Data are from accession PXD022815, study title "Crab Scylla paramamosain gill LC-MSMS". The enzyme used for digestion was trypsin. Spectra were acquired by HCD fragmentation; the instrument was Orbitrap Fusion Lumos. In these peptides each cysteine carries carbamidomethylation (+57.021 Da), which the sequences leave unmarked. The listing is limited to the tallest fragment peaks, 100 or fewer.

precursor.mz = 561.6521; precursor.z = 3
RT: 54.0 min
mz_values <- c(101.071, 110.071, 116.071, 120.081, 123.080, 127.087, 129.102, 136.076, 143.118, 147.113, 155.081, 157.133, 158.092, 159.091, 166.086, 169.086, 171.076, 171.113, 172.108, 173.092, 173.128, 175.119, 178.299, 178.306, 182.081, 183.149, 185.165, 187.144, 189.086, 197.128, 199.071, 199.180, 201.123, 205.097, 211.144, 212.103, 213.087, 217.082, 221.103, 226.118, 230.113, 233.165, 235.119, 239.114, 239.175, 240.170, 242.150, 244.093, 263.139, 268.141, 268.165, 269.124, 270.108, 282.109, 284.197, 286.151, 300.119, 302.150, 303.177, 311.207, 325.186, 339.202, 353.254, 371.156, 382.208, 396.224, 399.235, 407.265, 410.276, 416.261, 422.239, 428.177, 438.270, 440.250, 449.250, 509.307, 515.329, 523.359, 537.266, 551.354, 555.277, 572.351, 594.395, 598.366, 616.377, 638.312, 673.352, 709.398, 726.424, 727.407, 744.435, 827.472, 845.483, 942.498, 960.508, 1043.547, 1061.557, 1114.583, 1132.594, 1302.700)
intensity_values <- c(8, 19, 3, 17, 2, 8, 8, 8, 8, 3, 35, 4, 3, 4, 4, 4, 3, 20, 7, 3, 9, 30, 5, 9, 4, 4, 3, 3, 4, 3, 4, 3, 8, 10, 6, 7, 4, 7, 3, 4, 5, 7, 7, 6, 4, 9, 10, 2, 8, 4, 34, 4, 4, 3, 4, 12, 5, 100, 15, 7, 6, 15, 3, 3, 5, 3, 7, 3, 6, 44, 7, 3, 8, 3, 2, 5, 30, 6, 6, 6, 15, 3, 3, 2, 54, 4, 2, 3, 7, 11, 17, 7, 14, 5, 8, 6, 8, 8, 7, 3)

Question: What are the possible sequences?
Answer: IGLPGLATDTQTVLQR
Posterior probability: 99%

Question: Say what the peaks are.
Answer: y1 = 175.119, y2 = 303.177, y3 = 416.261, y4 = 515.329, y5 = 616.377, y6 = 744.435, y7 = 845.483, y8 = 960.508, y9 = 1061.557, y10 = 1132.594, y12 = 1302.700, b2 = 171.113, b3 = 284.197, b5 = 438.270, b6 = 551.354, y1-NH3 = 158.092, y2-NH3 = 286.151, y3-NH3 = 399.235, y5-H2O = 598.366, y6-H2O = 726.424, y6-NH3 = 727.407, y7-H2O = 827.472, y8-H2O = 942.498, y9-H2O = 1043.547, y10-H2O = 1114.583, a2 = 143.118, a5 = 410.276, a6 = 523.359, GLA internal = 242.150, GLP internal = 268.165, GLPG internal = 325.186, PGLA internal = 339.202, PGLAT internal = 440.250, PGLATD internal = 555.277, Imm-Q = 101.071

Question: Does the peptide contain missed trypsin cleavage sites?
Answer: The peptide contains none.

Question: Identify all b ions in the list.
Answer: b2, b3, b5 and b6.